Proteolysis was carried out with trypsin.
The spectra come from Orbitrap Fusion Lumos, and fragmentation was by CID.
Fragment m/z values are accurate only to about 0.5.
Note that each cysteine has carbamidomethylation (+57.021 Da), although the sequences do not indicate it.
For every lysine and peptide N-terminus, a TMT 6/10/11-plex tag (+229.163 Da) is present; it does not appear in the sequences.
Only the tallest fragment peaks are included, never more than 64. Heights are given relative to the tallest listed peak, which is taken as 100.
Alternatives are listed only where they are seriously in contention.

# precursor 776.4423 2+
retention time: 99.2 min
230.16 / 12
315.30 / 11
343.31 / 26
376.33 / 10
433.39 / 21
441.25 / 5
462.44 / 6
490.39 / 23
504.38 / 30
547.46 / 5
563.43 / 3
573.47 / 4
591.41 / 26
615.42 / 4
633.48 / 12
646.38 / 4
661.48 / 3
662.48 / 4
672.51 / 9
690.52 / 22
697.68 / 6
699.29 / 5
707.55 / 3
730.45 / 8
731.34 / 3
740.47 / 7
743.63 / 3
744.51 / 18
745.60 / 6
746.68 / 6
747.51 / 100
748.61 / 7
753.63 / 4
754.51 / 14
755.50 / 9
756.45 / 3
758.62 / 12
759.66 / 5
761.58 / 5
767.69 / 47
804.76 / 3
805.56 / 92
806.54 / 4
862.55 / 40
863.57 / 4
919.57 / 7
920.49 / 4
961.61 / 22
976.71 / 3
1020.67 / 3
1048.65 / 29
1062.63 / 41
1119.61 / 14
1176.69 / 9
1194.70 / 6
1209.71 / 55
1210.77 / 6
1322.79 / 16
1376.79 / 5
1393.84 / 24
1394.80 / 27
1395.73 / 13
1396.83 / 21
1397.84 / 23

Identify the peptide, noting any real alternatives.
LFTVDNEAGK
Posterior probability: 0.99

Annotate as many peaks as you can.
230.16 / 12 none
315.30 / 11 a1
343.31 / 26 b1
376.33 / 10 y1
433.39 / 21 y2
441.25 / 5 none
462.44 / 6 a2
490.39 / 23 b2
504.38 / 30 y3
547.46 / 5 none
563.43 / 3 a3
573.47 / 4 b3-H2O
591.41 / 26 b3
615.42 / 4 y4-H2O
633.48 / 12 y4
646.38 / 4 none
661.48 / 3 none
662.48 / 4 a4
672.51 / 9 b4-H2O
690.52 / 22 b4
697.68 / 6 none
699.29 / 5 none
707.55 / 3 none
730.45 / 8 y5-NH3
731.34 / 3 y5-NH3 M+1
740.47 / 7 none
743.63 / 3 none
744.51 / 18 none
745.60 / 6 none
746.68 / 6 none
747.51 / 100 y5
748.61 / 7 y5 M+1
753.63 / 4 none
754.51 / 14 none
755.50 / 9 none
756.45 / 3 none
758.62 / 12 none
759.66 / 5 none
761.58 / 5 none
767.69 / 47 precursor-H2O 2+
804.76 / 3 none
805.56 / 92 b5
806.54 / 4 b5 M+1
862.55 / 40 y6
863.57 / 4 y6 M+1
919.57 / 7 b6
920.49 / 4 b6 M+1
961.61 / 22 y7
976.71 / 3 none
1020.67 / 3 a7
1048.65 / 29 b7
1062.63 / 41 y8
1119.61 / 14 b8
1176.69 / 9 b9
1194.70 / 6 none
1209.71 / 55 y9
1210.77 / 6 y9 M+1
1322.79 / 16 none
1376.79 / 5 none
1393.84 / 24 none
1394.80 / 27 none
1395.73 / 13 none
1396.83 / 21 none
1397.84 / 23 none

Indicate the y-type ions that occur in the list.
y1, y2, y3, y4, y5, y6, y7, y8 and y9.

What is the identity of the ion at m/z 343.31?
The ion b1 accounts for m/z 343.31: the first residue (L), charge 1+.

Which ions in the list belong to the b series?
b1, b2, b3, b4, b5, b6, b7, b8 and b9.

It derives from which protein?
Alanine--tRNA ligase, cytoplasmic (AARS1, P49588), residues 889 to 898.